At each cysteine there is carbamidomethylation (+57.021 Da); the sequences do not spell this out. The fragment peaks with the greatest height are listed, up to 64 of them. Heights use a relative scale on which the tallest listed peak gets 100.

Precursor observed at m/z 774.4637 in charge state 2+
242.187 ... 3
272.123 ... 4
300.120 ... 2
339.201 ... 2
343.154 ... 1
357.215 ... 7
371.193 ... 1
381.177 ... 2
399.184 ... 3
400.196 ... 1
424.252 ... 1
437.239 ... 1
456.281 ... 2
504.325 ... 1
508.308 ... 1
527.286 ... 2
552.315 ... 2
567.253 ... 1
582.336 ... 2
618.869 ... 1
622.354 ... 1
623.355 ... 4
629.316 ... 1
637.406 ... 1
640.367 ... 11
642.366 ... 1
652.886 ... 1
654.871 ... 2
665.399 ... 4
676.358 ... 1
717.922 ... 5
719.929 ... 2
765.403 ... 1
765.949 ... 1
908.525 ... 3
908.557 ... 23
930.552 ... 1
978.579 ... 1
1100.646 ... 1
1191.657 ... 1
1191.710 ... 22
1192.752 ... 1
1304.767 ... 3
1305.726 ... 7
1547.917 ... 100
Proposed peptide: LKDPSVPIQVNLPK (0.99)
PTMs: none | Molecular formula: C71H122N18O20 | Precursor mass error: +2.9 ppm | Cleavages seen: 8 of 13 | Protein match: Electron transfer flavoprotein-ubiquinone oxidoreductase (fzeA, A0A0H3C7Z9) | Residues: 480-493 | Species: Caulobacter vibrioides | Measured neutral mass: 1546.913 Da | Order not shown by the fragments: P4-S5, P7-Q9, V10-N11, P13-K14
Fragment annotation:
242.187 ... 3 [b2]
272.123 ... 4 [unassigned]
300.120 ... 2 [internal DPS]
339.201 ... 2 [b3-H2O]
343.154 ... 1 [unassigned]
357.215 ... 7 [b3]
371.193 ... 1 [unassigned]
381.177 ... 2 [unassigned]
399.184 ... 3 [unassigned]
400.196 ... 1 [unassigned]
424.252 ... 1 [unassigned]
437.239 ... 1 [b4-NH3]
456.281 ... 2 [unassigned]
504.325 ... 1 [y9 2+]
508.308 ... 1 [unassigned]
527.286 ... 2 [unassigned]
552.315 ... 2 [internal PIQVN]
567.253 ... 1 [unassigned]
582.336 ... 2 [unassigned]
618.869 ... 1 [unassigned]
622.354 ... 1 [b6-H2O]
623.355 ... 4 [unassigned]
629.316 ... 1 [unassigned]
637.406 ... 1 [unassigned]
640.367 ... 11 [b6]
642.366 ... 1 [unassigned]
652.886 ... 1 [b12 2+]
654.871 ... 2 [unassigned]
665.399 ... 4 [internal PIQVNL]
676.358 ... 1 [unassigned]
717.922 ... 5 [y13 2+]
719.929 ... 2 [unassigned]
765.403 ... 1 [unassigned]
765.949 ... 1 [parent-NH3 2+]
908.525 ... 3 [unassigned]
908.557 ... 23 [y8]
930.552 ... 1 [unassigned]
978.579 ... 1 [b9]
1100.646 ... 1 [unassigned]
1191.657 ... 1 [b11]
1191.710 ... 22 [y11]
1192.752 ... 1 [unassigned]
1304.767 ... 3 [b12]
1305.726 ... 7 [unassigned]
1547.917 ... 100 [parent]

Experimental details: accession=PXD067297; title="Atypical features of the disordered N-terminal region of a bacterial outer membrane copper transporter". In terms of species, the sample is from Caulobacter vibrioides NA1000. Sample details: strain: NA1000; medium: PYE. The proteins had been digested by trypsin. Acquired on timsTOF Pro.